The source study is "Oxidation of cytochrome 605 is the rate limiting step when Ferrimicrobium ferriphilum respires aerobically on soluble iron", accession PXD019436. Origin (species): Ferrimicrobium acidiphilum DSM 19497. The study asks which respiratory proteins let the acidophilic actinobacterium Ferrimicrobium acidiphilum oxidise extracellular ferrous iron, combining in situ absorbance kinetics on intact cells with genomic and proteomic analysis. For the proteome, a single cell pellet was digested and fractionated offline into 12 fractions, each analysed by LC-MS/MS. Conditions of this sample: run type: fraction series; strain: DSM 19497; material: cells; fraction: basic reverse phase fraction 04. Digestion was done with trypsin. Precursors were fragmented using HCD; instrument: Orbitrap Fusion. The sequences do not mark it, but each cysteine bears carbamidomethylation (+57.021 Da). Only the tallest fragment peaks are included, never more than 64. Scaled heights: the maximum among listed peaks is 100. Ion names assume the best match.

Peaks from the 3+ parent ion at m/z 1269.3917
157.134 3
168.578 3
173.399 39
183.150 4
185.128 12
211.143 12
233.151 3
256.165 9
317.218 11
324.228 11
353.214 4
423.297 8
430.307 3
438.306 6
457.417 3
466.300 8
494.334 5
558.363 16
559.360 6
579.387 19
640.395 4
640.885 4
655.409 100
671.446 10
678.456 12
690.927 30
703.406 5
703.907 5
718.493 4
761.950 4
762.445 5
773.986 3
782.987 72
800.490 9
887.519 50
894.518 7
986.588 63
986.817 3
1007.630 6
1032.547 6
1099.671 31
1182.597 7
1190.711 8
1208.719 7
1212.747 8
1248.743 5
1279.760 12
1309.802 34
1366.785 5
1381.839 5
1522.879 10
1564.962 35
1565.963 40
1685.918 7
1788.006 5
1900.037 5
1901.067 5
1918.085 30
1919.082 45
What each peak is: 317.218 = y3, 430.307 = y4, 558.363 = y6, 671.446 = y7, 800.490 = y8, 887.519 = y9, 986.588 = y10, 1099.671 = y11, 1212.747 = y12, 1309.802 = y13, 655.409 = y13²⁺, 690.927 = y14²⁺, 1564.962 = y16, 782.987 = y16²⁺, 773.986 = y16-H2O²⁺, 157.134 = int(LA-CO), 183.150 = int(LP-CO), 185.128 = int(LA), 211.143 = int(LP), 256.165 = int(LAA), 324.228 = int(PLI), 423.297 = int(LVLP), 1565.963 = y16+i
Proposed sequence: AGYAKGFNLQLVLPPYFYAKLAAPLIVSELGAIGIK, 0.90
Modifications: none; Chemical formula: C185H289N41O45; Theoretical neutral mass: 3805.1586 Da; Precursor error: -1.4 ppm; Intensity explained: 64%; Order taken from the database: A1-K20, L21-A22, G31-A32, G34-K36